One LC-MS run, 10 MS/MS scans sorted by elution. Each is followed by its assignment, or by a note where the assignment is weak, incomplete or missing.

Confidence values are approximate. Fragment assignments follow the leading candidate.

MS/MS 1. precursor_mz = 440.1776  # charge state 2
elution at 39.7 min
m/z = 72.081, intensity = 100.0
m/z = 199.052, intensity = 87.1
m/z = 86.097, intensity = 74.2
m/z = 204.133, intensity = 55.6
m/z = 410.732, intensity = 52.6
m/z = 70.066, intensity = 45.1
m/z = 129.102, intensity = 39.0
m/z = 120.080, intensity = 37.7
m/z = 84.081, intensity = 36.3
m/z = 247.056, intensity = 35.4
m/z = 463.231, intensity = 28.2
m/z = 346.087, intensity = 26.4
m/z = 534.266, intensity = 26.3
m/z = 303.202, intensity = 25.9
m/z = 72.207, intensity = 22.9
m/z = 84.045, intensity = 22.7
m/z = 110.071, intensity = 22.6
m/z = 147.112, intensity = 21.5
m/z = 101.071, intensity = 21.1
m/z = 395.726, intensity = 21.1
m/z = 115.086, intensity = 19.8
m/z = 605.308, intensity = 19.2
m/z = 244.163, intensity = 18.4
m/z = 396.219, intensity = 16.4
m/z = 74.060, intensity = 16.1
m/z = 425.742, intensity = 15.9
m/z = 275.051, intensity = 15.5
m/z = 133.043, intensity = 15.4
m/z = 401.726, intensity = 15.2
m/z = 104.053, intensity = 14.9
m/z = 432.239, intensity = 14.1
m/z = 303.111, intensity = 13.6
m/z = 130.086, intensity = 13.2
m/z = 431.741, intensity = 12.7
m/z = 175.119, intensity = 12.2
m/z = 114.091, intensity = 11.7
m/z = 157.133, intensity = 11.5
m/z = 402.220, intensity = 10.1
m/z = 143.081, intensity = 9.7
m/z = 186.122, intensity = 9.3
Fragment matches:
V immonium: 72.081
y2: 204.133
y1-H2O: 129.102
K-NH3 immonium: 84.081
a2: 247.056
y4: 463.231
b3: 346.087
y5: 534.266
y3: 303.202
y1: 147.112
y6: 605.308
b2: 275.051
C(cam) immonium: 133.043
M immonium: 104.053
AAC(cam) internal: 303.111
y1-NH3: 130.086
y2-H2O: 186.122
Best hit: C(pyrocam)MAAC(cam)VGK
Estimated probability: 75%
Next best: none of these 25%

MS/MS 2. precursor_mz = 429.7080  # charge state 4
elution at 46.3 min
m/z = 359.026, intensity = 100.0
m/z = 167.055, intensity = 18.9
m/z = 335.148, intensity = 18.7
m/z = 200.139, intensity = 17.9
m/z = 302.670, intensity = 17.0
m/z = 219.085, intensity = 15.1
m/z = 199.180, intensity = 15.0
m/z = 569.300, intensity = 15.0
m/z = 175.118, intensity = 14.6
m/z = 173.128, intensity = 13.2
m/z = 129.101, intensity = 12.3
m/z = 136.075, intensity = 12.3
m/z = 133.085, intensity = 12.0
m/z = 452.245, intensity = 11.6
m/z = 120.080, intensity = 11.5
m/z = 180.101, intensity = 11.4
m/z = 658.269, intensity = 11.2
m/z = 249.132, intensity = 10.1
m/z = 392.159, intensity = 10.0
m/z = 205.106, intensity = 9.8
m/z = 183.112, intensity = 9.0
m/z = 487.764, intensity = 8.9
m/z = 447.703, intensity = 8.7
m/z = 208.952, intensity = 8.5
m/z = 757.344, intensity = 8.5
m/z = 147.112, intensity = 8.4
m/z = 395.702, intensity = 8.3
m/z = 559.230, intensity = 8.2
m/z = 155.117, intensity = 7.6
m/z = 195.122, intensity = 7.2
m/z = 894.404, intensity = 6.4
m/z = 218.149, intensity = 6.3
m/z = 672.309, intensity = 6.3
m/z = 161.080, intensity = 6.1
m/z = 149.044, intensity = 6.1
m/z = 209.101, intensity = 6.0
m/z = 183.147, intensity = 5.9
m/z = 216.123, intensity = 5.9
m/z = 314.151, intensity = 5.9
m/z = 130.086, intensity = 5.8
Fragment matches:
y2: 335.148
a2: 200.139
y1: 175.118
Y immonium: 136.075
y5: 658.269
y7 2+: 447.703
y6: 757.344
y7: 894.404
Best hit: NILM(ox)AYVHVAHDC(cam)R selected as M+1
Estimated probability: 80%
Next best: none of these 20%

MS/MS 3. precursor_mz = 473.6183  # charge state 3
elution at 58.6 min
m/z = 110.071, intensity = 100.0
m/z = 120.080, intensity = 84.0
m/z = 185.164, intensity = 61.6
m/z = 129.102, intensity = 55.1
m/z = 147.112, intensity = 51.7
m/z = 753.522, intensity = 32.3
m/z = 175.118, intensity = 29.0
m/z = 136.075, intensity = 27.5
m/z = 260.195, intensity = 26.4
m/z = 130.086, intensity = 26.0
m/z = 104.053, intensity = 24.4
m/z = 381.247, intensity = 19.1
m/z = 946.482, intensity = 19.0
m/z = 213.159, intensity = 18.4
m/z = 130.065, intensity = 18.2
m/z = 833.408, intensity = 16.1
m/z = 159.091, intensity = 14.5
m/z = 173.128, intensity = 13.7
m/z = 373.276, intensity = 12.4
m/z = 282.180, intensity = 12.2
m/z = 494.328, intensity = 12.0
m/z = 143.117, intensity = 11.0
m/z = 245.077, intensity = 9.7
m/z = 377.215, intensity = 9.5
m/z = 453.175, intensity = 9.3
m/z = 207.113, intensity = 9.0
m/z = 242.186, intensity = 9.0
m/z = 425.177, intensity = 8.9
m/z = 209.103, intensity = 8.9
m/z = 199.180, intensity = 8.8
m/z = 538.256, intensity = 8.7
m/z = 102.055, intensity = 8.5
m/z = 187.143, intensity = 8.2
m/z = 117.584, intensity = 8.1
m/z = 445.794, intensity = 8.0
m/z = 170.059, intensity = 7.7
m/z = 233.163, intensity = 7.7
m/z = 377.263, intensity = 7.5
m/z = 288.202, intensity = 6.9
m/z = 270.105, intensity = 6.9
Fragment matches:
H immonium: 110.071
a2: 185.164
y1-H2O: 129.102
y1: 147.112
y7: 753.522
y2: 260.195
y1-NH3: 130.086
PALV internal: 381.247
b9: 946.482
b2: 213.159
b8: 833.408
y3: 373.276
PAL internal: 282.180
PALVL internal: 494.328
DE internal: 245.077
y2-H2O: 242.186
AH internal: 209.103
E immonium: 102.055
y3 2+: 187.143
y8 2+: 445.794
y7 2+: 377.263
Best hit: VLDEAHPALVLLK selected as M+1
Estimated probability: 99%
Mods: none; Molecular formula: C66H112N16O18; Cleavages seen: 8 of 12; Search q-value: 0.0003

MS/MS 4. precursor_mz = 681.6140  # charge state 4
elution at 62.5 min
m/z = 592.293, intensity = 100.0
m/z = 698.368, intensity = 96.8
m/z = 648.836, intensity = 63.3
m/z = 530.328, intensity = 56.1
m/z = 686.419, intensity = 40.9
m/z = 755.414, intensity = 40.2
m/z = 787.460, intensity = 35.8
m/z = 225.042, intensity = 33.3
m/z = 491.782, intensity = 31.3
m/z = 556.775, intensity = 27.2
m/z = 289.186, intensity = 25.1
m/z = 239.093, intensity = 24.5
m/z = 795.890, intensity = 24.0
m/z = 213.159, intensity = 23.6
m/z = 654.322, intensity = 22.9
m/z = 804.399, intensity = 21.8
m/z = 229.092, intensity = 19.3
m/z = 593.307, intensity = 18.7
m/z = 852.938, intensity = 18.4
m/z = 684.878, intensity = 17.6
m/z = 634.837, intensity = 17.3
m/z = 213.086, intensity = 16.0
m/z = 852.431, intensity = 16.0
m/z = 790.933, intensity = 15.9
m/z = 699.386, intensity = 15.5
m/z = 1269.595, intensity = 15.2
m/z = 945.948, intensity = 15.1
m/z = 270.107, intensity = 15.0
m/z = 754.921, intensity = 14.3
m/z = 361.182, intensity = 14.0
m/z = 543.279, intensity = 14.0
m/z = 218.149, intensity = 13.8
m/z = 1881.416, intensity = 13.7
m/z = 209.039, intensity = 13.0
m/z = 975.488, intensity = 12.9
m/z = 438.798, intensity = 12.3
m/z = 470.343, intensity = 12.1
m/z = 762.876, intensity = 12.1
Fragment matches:
b12 2+: 592.293
b14 2+: 698.368
b13 2+: 648.836
y5: 530.328
y7: 686.419
y8: 787.460
b11 2+: 556.775
y3: 289.186
LV internal: 213.159
b15 2+: 754.921
y2: 218.149
b10: 975.488
Best hit: KALAQFSGGDHALVIAGDGQTGVLQAAK
Estimated probability: 90%
Mods: none; Molecular formula: C119H195N35O38; Cleavages seen: 11 of 27; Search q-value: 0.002

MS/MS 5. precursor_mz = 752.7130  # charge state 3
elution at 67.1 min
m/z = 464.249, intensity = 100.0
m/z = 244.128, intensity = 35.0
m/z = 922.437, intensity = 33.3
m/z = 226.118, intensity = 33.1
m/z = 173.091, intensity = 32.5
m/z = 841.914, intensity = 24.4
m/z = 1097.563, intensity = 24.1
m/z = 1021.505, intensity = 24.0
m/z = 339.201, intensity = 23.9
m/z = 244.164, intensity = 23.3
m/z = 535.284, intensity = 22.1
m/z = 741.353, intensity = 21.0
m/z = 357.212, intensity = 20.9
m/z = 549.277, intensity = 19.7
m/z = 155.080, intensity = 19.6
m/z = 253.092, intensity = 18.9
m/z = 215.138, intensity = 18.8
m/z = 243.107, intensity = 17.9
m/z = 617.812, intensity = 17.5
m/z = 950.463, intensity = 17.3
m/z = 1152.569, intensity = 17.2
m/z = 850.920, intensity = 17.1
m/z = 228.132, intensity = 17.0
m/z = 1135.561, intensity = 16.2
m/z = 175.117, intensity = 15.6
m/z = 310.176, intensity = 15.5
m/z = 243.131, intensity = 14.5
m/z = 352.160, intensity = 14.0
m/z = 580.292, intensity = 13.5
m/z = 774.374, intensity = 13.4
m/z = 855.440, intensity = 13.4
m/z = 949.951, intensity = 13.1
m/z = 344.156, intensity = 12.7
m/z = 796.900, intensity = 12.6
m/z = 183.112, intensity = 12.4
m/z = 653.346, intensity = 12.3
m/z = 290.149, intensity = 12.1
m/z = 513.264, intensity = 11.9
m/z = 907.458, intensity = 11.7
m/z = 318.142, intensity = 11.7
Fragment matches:
y4: 464.249
b2: 244.128
y8: 922.437
b2-H2O: 226.118
b9: 1097.563
y9: 1021.505
b3-H2O: 339.201
y5: 535.284
b3: 357.212
b9 2+: 549.277
PG internal: 155.080
HD internal: 253.092
LE-CO internal: 215.138
b10 2+: 617.812
y2: 310.176
LE internal: 243.131
HDV internal: 352.160
y13 2+: 774.374
b7: 855.440
y16 2+: 949.951
b13 2+: 796.900
PGY internal: 318.142
Best hit: DKIHDVFLEHVMQQAPGYK selected as M+1
Estimated probability: 99%
Mods: none; Molecular formula: C102H155N27O29S; Cleavages seen: 11 of 18; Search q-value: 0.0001

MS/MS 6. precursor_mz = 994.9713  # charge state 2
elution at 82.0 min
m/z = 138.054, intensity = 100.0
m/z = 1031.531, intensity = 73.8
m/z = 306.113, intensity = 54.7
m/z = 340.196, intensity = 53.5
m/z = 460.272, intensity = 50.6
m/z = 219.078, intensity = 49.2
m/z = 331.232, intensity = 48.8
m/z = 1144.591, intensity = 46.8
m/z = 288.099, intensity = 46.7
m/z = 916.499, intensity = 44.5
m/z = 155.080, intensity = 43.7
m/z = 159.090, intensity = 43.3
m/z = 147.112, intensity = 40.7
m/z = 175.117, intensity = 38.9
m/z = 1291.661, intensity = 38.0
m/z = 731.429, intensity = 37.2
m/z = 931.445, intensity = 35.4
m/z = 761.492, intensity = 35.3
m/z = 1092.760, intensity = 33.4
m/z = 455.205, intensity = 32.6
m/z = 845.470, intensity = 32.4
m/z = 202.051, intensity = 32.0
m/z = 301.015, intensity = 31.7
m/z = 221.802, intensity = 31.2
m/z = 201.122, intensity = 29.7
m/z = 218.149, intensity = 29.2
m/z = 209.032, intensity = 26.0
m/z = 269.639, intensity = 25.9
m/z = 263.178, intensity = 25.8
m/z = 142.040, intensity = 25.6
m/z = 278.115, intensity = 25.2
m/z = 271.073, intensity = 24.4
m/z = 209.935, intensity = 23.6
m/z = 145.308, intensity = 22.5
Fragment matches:
y10: 1031.531
b3: 306.113
y4: 460.272
b2: 219.078
y3: 331.232
b3-H2O: 288.099
y9: 916.499
b2-CH4SO: 155.080
y1: 147.112
y12: 1291.661
y7: 731.429
y8: 845.470
y2-NH3: 201.122
y2: 218.149
a3: 278.115
Best hit: AM(ox)SYNNFLDANSALELAK selected as M+1
Estimated probability: 98%
Mods: oxidation on M2; Molecular formula: C86H134N22O30S; Cleavages seen: 11 of 17; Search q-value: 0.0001

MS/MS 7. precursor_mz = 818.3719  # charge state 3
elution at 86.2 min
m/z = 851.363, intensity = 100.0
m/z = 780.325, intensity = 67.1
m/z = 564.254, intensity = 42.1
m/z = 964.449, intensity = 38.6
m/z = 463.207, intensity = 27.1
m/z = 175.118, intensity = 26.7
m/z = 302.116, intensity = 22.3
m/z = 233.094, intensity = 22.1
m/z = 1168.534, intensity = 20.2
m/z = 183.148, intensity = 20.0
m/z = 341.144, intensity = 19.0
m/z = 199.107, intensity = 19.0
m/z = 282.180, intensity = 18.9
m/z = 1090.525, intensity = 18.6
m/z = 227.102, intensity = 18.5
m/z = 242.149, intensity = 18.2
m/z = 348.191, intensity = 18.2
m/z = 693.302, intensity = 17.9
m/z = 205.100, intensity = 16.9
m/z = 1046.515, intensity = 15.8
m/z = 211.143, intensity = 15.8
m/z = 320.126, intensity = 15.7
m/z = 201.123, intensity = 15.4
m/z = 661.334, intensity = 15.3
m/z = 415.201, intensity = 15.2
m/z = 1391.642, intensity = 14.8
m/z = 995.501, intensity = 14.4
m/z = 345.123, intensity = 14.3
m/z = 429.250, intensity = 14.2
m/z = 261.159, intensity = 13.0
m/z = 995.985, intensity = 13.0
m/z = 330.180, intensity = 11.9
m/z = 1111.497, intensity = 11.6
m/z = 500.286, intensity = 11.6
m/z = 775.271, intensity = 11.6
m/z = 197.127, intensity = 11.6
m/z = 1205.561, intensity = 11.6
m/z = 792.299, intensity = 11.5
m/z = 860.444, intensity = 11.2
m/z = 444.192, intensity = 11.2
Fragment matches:
y8: 851.363
y7: 780.325
y5: 564.254
y9: 964.449
y4: 463.207
y1: 175.118
b3-H2O: 302.116
b2: 233.094
y11: 1168.534
SLF internal: 348.191
y6: 693.302
a2: 205.100
b3: 320.126
SL internal: 201.123
b6-H2O: 661.334
b4-H2O: 415.201
LF internal: 261.159
SLF-H2O internal: 330.180
Best hit: TMSLFVP(ox)ENC(cam)SGFIASETGAC(cam)R selected as M+3
Estimated probability: 90%
Mods: oxidation on P7, carbamidomethylation on C10 and carbamidomethylation on C21; Molecular formula: C102H160N28O36S3; Cleavages seen: 10 of 21

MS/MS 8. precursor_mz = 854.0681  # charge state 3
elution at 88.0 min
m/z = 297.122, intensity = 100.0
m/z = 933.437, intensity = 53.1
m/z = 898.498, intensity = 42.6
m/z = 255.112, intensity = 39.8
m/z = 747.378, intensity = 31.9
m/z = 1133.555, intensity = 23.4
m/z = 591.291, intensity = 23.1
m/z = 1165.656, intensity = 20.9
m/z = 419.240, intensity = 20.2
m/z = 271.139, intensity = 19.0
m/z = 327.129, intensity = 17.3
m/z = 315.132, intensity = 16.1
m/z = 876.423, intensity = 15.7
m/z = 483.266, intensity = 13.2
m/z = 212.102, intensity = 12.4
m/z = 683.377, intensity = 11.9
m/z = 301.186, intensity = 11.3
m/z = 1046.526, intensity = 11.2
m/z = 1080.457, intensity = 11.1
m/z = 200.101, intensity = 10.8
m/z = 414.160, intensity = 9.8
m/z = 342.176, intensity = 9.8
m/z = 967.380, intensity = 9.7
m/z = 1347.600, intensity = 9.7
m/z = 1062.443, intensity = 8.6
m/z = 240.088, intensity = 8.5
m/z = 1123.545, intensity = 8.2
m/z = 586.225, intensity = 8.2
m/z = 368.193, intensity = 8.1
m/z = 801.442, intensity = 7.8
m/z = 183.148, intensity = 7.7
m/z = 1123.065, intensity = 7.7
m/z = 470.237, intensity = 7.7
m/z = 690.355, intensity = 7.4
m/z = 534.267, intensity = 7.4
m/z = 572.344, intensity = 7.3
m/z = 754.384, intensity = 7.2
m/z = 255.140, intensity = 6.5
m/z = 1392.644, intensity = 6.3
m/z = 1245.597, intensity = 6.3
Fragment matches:
y9: 933.437
y7: 747.378
y11: 1133.555
y5: 591.291
y3: 419.240
b3: 271.139
PND internal: 327.129
y8: 876.423
y10: 1046.526
SPND internal: 414.160
b4: 342.176
PNDMQ internal: 586.225
b5: 470.237
y6: 690.355
y4: 534.267
b9: 754.384
y13: 1392.644
Best hit: AAQAQGGGISPNDMQSLGEGVGDMLR selected as M+1
Estimated probability: 98%
Mods: none; Molecular formula: C103H171N33O39S2; Cleavages seen: 14 of 25; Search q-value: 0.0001

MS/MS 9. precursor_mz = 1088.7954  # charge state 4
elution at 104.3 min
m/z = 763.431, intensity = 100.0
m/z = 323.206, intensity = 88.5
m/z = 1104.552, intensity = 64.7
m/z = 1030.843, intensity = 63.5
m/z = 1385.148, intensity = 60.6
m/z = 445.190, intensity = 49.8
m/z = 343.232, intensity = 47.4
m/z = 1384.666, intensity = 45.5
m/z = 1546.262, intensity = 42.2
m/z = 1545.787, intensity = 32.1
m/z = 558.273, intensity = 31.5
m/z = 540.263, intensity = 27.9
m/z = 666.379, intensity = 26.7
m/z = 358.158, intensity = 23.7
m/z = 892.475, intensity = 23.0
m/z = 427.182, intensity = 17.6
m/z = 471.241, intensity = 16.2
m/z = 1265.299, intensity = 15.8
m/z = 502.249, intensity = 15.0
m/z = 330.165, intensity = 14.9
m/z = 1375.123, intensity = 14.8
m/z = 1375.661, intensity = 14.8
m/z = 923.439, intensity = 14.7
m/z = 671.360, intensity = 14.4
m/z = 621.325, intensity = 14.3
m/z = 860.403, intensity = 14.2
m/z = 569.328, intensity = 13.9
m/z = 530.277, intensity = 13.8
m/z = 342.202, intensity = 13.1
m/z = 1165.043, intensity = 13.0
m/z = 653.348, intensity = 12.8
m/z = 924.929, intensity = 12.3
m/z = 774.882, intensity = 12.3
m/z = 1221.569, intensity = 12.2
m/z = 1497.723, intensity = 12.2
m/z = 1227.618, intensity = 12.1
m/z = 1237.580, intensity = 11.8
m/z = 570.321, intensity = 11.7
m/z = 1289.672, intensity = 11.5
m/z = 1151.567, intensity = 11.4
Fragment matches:
y7: 763.431
PPK internal: 323.206
y10: 1104.552
y29 3+: 1030.843
b4: 445.190
y3: 343.232
y26 2+: 1384.666
b5: 558.273
b5-H2O: 540.263
y6: 666.379
LED internal: 358.158
y8: 892.475
b4-H2O: 427.182
LEDI internal: 471.241
b3: 330.165
y26-H2O 2+: 1375.661
y26 3+: 923.439
b6: 671.360
PPTPLD internal: 621.325
y16 2+: 860.403
y5: 569.328
a5: 530.277
DIL internal: 342.202
b6-H2O: 653.348
y17 2+: 924.929
Best hit: SLEDILVEFLTPPKPPTPLDAIDEGDEGEKPDEPPPEPVK selected as M+2
Estimated probability: 90%
Mods: none; Molecular formula: C196H305N43O68; Cleavages seen: 14 of 39; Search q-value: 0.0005

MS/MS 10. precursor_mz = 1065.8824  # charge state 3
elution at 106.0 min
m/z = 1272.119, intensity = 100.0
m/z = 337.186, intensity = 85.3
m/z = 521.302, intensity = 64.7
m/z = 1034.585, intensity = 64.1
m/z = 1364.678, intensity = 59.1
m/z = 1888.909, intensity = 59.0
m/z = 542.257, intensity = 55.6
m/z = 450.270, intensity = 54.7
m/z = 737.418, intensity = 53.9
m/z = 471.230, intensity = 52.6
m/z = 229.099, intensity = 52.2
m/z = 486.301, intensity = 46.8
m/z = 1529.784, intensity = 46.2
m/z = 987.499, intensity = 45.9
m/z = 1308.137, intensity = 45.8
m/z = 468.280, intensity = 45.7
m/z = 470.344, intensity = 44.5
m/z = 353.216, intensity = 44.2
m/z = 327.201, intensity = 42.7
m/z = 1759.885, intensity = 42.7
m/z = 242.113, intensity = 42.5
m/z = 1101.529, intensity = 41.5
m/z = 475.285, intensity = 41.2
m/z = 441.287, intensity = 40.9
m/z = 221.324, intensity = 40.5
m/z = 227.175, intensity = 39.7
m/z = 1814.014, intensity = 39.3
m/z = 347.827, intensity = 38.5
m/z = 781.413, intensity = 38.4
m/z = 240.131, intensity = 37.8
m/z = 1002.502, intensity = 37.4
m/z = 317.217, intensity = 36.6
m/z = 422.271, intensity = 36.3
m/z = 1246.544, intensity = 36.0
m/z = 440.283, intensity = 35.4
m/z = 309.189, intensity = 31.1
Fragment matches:
y23 2+: 1272.119
b4-H2O: 337.186
y17: 1888.909
b5-H2O: 450.270
y14: 1529.784
b5: 468.280
y16: 1759.885
GPS internal: 242.113
y20 2+: 1101.529
y5: 475.285
y3: 317.217
a5: 440.283
y7 2+: 309.189
Best hit: IGPSILAPMLEALEDDEWAIREQAASALGK selected as M+1
Estimated probability: 90%
Mods: none; Molecular formula: C141H228N36O46S; Cleavages seen: 9 of 29; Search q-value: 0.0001

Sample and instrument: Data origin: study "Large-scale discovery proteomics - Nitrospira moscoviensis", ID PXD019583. Species sampled: Nitrospira moscoviensis. Sample conditions: run type: fraction series; strain: M-1; genome: NZ_CP011801.1; material: cells; medium: NOB mineral salts medium with nitrite; setting: membrane bioreactor, steady state; extract: soluble protein fraction, high pH reversed-phase fractionated; fraction: high pH fraction 6. Digestion protease: trypsin. Instrument used: Q Exactive.